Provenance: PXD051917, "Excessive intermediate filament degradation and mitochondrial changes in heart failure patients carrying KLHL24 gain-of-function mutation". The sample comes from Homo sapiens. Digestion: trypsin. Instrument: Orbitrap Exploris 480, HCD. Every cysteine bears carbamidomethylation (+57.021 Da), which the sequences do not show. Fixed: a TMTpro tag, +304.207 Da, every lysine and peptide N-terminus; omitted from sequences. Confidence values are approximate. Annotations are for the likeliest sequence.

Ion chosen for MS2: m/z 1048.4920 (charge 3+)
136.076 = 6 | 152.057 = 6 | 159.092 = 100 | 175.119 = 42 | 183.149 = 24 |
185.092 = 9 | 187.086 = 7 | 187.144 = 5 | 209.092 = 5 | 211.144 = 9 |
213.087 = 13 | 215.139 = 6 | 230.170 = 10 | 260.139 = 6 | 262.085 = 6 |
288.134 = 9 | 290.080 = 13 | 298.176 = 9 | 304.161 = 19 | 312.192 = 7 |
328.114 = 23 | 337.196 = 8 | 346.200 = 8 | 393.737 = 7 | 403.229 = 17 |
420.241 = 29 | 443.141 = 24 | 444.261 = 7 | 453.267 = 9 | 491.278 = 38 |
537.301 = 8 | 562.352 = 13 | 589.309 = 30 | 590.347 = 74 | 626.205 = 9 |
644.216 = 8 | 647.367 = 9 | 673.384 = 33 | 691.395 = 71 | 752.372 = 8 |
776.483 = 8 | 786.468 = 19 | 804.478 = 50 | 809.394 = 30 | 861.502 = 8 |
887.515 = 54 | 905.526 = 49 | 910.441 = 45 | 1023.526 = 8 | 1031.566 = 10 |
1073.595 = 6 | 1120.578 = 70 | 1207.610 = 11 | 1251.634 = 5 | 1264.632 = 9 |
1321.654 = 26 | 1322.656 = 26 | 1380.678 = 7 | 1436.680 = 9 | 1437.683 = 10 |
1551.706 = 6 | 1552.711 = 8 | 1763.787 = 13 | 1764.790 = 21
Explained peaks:
m/z 159.092: imm W
m/z 590.347: b3
m/z 691.395: b4
m/z 1120.578: y9
m/z 887.515: b6-H2O
m/z 804.478: b5
m/z 905.526: b6
m/z 910.441: y7
m/z 175.119: y1
m/z 491.278: b2
m/z 673.384: b4-H2O
m/z 589.309: y4
m/z 809.394: y6
m/z 420.241: b1
m/z 1322.656: y12+i
m/z 1321.654: y12
m/z 443.141: int. PDDD
m/z 183.149: int. PI-CO
m/z 328.114: int. PDD
m/z 1764.790: y16+i
m/z 786.468: b5-H2O
m/z 304.161: y2
m/z 403.229: y3
m/z 562.352: a3
m/z 213.087: int. PD
m/z 1763.787: y16
m/z 290.080: int. CE
m/z 1207.610: y10
m/z 1437.683: y13+i
m/z 1436.680: y13
m/z 211.144: int. PI
m/z 1264.632: y11
m/z 298.176: int. SPI
m/z 185.092: int. SP
m/z 288.134: int. TW
m/z 752.372: y5
m/z 776.483: a5
m/z 1552.711: y14+i
m/z 1023.526: y8
m/z 1380.678: b9
m/z 312.192: int. PIT
m/z 215.139: int. TL
m/z 260.139: int. TW-CO
m/z 136.076: imm Y
m/z 1551.706: y14
m/z 1073.595: b7-H2O
m/z 262.085: int. CE-CO
m/z 1251.634: b8
m/z 187.144: int. TL-CO
Candidate sequences:
#1 DAVTLTWCEPDDDGGSPITGYWVER (99%)
Molecular formula: C132[13C]7H204N32[15N]2O47S | Calculated monoisotopic mass: 3142.4514 Da | Mass error: +0.9 ppm | Share of listed intensity explained: 91% | Backbone bonds with an ion: 22 of 24 | Protein: Titin (TTN, Q8WZ42) | Observed mass: 3142.454 Da | Stretches of unproven order: W7-C8, P10-D11